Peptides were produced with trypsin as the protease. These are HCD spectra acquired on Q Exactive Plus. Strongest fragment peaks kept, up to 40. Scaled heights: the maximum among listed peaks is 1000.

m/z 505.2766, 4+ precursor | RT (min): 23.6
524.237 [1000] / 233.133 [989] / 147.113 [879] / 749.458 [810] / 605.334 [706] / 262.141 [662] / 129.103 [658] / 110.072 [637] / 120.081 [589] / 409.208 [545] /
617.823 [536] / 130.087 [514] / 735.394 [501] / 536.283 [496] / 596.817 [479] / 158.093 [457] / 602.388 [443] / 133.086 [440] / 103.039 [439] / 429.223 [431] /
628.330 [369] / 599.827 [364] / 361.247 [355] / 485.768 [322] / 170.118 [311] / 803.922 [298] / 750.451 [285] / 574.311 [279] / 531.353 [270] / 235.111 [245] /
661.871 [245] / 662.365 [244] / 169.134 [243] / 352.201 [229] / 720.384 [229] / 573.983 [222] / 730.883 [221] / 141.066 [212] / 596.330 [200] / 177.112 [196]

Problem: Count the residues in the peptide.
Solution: Peptide length = 16 residues.

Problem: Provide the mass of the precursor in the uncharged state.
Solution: 2017.077 Da, calculated as (m/z − 1.00728) × 4.

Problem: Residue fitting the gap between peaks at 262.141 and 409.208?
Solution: The step is 147.067; phenylalanine (F) has residue mass 147.068 and matches it.

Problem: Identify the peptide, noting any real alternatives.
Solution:
#1 NALIHK[+86.0368]HRPDLIDFDK: 90%

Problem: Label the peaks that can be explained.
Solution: 524.237 [y4], 147.113 [y1], 262.141 [y2], 129.103 [y1-H2O], 110.072 [immonium H], 120.081 [immonium F], 409.208 [y3], 130.087 [y1-NH3], 735.394 [y11^2+], 536.283 [y12^3+], 158.093 [a2], 628.330 [y10^2+], 803.922 [y12^2+], 352.201 [internal HK[+86.0368]], 573.983 [y13^3+]

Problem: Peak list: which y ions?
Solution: y1, y2, y3, y4, y10, y11, y12 and y13.

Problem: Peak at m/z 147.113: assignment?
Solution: The peak at m/z 147.113 comes from y1, that is, the last residue (K), charge 1+.

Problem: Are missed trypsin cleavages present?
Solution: Count: 0.